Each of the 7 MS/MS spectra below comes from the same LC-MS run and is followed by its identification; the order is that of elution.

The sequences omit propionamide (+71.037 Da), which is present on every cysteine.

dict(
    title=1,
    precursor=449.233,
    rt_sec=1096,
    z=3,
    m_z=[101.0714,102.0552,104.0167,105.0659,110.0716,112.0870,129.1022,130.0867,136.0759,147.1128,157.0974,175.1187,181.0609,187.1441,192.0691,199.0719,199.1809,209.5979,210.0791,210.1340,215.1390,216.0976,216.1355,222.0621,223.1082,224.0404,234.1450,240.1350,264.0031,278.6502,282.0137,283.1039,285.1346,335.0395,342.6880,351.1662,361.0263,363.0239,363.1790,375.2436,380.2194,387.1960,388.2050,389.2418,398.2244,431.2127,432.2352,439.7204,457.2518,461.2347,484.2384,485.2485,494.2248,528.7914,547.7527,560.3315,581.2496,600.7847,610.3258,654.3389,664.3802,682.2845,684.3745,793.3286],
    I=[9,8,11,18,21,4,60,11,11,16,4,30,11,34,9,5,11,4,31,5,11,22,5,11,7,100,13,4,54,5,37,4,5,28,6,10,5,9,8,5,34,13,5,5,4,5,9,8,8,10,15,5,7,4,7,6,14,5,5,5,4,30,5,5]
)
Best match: KQEEEAAKWAR (prob. 90%)
Mods: none | Formula: C58H92N18O19 | Share of listed intensity explained: 9% | Bond coverage: 3 of 10 | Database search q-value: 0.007 | Source protein: GRB10-interacting GYF protein 2 (Gigyf2, Q6Y7W8)
Explained peaks: y1 (175.1187) | y3 (432.2352) | y4 (560.3315) | y10-NH3^2 (600.7847) | b2-NH3 (240.1350) | imm(Q) (101.0714) | imm(E) (102.0552) | imm(R-NH3) (112.0870)

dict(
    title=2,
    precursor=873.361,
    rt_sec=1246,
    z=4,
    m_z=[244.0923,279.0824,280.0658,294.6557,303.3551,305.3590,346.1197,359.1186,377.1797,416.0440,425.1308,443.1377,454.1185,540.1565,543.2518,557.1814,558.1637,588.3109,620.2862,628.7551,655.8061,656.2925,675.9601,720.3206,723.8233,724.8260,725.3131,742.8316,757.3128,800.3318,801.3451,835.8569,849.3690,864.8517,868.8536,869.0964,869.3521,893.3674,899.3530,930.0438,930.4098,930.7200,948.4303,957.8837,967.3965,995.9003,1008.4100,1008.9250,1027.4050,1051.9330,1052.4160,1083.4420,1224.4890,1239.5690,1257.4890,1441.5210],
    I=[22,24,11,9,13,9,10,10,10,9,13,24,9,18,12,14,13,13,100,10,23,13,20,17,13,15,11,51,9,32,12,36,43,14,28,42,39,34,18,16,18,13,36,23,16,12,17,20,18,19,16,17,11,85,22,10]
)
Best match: QDDTDQGRQTENSTEDADCAPGHVEQNTSDR (prob. 99%)
Mods: only the fixed ones | Formula: C133H208N46O63S | Share of listed intensity explained: 68% | Bond coverage: 16 of 30 | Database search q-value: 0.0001 | Source protein: E3 ubiquitin-protein ligase Praja-2 (Pja2, Q80U04)
Explained peaks: y3 (377.1797) | y6 (720.3206) | y7 (849.3690) | y8 (948.4303) | y9^2 (543.2518) | y11 (1239.5690) | y11^2 (620.2862) | y12^2 (655.8061) | y13^2 (742.8316) | y14^2 (800.3318) | y15^2 (835.8569) | y16^2 (893.3674) | y17^2 (957.8837) | y18^2 (1008.4100) | y19^2 (1051.9330) | b2 (244.0923) | b3 (359.1186) | y8-H2O (930.4098) | b4-NH3 (443.1377) | b5-H2O (557.1814) | b5-NH3 (558.1637) | b8-NH3 (899.3530) | b9-NH3 (1027.4050) | b11-NH3 (1257.4890) | b11-H2O^2 (628.7551) | parent-H2O^4 (868.8536) | parent-NH3^4 (869.0964) | parent-NH3^4+i (869.3521)

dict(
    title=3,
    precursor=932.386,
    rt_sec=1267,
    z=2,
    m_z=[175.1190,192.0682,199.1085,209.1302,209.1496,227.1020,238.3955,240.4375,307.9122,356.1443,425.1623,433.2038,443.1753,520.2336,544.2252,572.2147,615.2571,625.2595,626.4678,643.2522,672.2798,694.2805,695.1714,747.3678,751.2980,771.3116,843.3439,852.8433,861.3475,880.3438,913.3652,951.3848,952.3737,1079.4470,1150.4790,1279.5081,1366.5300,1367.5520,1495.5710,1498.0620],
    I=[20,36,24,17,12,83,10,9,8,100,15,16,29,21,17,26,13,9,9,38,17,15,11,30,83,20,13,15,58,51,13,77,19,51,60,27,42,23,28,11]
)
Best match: AAPEESEAQAEGCSEER (prob. 99%)
Mods: only the fixed ones | Formula: C72H114N22O34S | Share of listed intensity explained: 73% | Bond coverage: 13 of 16 | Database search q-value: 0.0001 | Source protein: H/ACA ribonucleoprotein complex subunit 2 (Nhp2, Q9CRB2)
Explained peaks: y1 (175.1190) | y3 (433.2038) | y4 (520.2336) | y5 (694.2805) | y6 (751.2980) | y7 (880.3438) | y8 (951.3848) | y9 (1079.4470) | y10 (1150.4790) | y11 (1279.5081) | y12 (1366.5300) | y13 (1495.5710) | y15^2 (861.3475) | y15-NH3^2 (852.8433) | int(PE-CO) (199.1085) | int(PE) (227.1020) | int(PEE) (356.1443) | int(PEES) (443.1753) | int(PEESE) (572.2147) | int(PEESEA) (643.2522)

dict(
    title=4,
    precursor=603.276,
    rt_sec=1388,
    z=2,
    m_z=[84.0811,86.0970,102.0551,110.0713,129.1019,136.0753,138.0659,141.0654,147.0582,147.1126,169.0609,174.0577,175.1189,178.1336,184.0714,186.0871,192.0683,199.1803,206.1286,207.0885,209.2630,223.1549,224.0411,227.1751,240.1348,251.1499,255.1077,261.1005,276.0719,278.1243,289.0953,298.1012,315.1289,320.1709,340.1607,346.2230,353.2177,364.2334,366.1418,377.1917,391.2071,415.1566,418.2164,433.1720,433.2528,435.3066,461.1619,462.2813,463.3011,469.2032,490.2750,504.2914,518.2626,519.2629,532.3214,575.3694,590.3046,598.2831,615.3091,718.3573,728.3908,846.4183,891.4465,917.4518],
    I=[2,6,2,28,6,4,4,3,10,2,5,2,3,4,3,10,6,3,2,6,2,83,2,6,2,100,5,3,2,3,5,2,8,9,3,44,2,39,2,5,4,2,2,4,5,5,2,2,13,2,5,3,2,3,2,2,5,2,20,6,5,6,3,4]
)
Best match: GGCAQQATGWR (prob. 90%)
Mods: only the fixed ones | Formula: C49H76N18O16S | Share of listed intensity explained: 7% | Bond coverage: 7 of 10 | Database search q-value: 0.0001 | Source protein: RNA binding motif protein 6 (Rbm6, S4R1W5)
Explained peaks: y1 (175.1189) | y3 (418.2164) | y4 (519.2629) | y5 (590.3046) | y6 (718.3573) | y7 (846.4183) | y8 (917.4518) | b3 (289.0953) | a3 (261.1005)
Probably co-isolated: ANEYLPNQEK (2+, m/z 603.29): y1 (147.1126) | b2 (186.0871) | b3 (315.1289) | y5 (615.3091) | y6 (728.3908) | y7 (891.4465)

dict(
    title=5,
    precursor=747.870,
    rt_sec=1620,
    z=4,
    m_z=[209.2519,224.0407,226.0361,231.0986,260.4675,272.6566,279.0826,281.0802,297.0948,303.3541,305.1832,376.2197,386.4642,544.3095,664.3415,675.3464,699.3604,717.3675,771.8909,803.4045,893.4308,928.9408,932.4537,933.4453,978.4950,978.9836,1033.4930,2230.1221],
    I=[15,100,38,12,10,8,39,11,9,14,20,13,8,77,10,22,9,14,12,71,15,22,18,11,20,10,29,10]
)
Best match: LKSEGTTPEKNAASQQDAVTEGAMPAATGK (prob. 90%)
Mods: none | Formula: C123H206N36O48S | Share of listed intensity explained: 57% | Bond coverage: 12 of 29 | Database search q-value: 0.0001 | Source protein: Myb-binding protein 1A (Mybbp1a, Q7TPV4)
Explained peaks: y3 (305.1832) | y4 (376.2197) | y6 (544.3095) | y6^2 (272.6566) | y7 (675.3464) | y9 (803.4045) | y10 (932.4537) | y11 (1033.4930) | b7 (717.3675) | b13^2 (664.3415) | b15^2 (771.8909) | b17^2 (893.4308) | b18^2 (928.9408) | b19^2 (978.4950) | b7-H2O (699.3604) | int(TE) (231.0986)

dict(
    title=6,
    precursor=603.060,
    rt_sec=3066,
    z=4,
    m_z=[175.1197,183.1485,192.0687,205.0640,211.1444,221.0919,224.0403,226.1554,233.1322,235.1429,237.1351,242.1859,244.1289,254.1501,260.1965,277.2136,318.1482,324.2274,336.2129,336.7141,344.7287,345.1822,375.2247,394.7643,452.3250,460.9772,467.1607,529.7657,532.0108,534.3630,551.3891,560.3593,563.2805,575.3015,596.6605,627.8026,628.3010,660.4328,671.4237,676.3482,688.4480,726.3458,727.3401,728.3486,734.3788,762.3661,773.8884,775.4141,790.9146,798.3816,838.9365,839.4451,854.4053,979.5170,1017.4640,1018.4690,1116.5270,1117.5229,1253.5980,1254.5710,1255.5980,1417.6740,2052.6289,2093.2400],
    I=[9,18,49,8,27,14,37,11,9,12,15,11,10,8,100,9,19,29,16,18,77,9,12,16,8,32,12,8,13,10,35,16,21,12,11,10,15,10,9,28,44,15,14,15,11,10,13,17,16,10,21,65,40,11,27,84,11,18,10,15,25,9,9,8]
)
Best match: LGM(ox)IVDKIDADKDGFVTEGELK (prob. 90%)
Mods: oxidation on M3 | Formula: C105H173N25O37S | Share of listed intensity explained: 16% | Bond coverage: 7 of 21 | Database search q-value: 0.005 | Source protein: Calumenin (Calu, Q6XLQ8)
Explained peaks: y2 (260.1965) | y5 (575.3015) | y6 (676.3482) | y7 (775.4141) | y9 (979.5170) | y14^2 (762.3661) | b3 (318.1482) | y2-H2O (242.1859) | b3-CH4SO (254.1501)

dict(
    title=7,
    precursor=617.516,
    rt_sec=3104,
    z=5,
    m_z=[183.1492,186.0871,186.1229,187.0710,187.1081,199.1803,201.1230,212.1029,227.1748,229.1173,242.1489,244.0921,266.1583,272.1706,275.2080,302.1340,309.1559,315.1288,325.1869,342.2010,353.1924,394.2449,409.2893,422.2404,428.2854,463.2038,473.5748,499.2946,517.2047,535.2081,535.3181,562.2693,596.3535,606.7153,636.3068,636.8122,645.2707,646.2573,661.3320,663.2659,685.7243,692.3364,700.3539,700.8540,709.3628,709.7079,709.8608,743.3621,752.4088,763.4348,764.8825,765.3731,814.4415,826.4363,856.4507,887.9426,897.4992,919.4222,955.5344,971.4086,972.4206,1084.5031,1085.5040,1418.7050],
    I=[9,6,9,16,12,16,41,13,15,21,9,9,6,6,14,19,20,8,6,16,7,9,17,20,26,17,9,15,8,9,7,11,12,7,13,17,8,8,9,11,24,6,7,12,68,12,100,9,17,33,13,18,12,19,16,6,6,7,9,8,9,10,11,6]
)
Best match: GAGEGYQPPNIILDIQPGGNHVIEDSHKK (prob. 90%)
Mods: none | Formula: C135H211N39O44 | Share of listed intensity explained: 51% | Bond coverage: 12 of 28 | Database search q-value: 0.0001 | Source protein: Prolyl endopeptidase-like (Prepl, Q8C167)
Explained peaks: y2 (275.2080) | y4 (499.2946) | y6 (743.3621) | y7 (856.4507) | y8 (955.5344) | y13^2 (709.3628) | b3 (186.0871) | b4 (315.1288) | b6 (535.2081) | b7 (663.2659) | b10 (971.4086) | b11 (1084.5031) | y13-H2O^2 (700.3539) | y13-NH3^2 (700.8540) | y14-NH3^2 (764.8825) | b6-H2O (517.2047) | b7-H2O (645.2707) | b7-NH3 (646.2573) | int(PGG) (212.1029) | int(GEG) (244.0921) | int(PPN) (309.1559) | int(PNI) (325.1869) | int(ILD) (342.2010) | int(SHK) (353.1924) | int(PPNI) (422.2404) | int(PGGNH) (463.2038) | int(PPNII) (535.3181) | int(PGGNHV) (562.2693) | y13^2+i (709.8608) | b10+i (972.4206) | b11+i (1085.5040)

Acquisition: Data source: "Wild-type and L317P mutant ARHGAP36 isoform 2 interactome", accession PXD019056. In terms of species, the sample is from Mus musculus. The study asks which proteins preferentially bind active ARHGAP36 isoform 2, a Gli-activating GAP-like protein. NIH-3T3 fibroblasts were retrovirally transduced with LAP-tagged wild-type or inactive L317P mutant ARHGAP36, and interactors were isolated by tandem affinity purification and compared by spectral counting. Experimental condition: strain: NIH-3T3; material: fibroblast cells; treatment: retroviral transduction of ARHGAP36-LAP; time: 24 hours after transduction; medium: DMEM with 10% calf serum; extract: LAP tandem affinity purification (anti-GFP and S-protein beads), on-bead digest. The digest was prepared with trypsin.